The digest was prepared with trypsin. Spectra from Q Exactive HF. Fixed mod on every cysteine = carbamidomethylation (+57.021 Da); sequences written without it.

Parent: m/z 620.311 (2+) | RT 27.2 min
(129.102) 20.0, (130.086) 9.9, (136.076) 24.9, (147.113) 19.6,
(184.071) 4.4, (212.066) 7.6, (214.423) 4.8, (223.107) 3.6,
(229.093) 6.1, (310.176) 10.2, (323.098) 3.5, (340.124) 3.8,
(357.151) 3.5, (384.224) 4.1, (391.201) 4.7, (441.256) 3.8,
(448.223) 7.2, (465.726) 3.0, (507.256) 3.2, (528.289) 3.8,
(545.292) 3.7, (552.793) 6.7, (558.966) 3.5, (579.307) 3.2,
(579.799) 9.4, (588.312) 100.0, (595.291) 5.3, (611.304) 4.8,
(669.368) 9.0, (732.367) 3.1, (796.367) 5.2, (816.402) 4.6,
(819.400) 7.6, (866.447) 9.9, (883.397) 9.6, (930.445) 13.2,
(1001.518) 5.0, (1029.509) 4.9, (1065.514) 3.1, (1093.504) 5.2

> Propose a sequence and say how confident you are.
LGNRVEM[Oxidation]NYK
Assignment confidence: 99%
Next best: none

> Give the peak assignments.
147.113 is y(1), 310.176 is y(2), 441.256 is b(4), 669.368 is b(6), 816.402 is b(7), 930.445 is b(8), 465.726 is b(8)^2+, 1093.504 is b(9), 129.102 is y(1)-H2O, 130.086 is y(1)-NH3, 507.256 is y(4)-CH4SO, 866.447 is b(8)-CH4SO, 1029.509 is b(9)-CH4SO, 1065.514 is a(9), 588.312 is precursor-CH4SO^2+, 611.304 is precursor-H2O^2+, 136.076 is Y immonium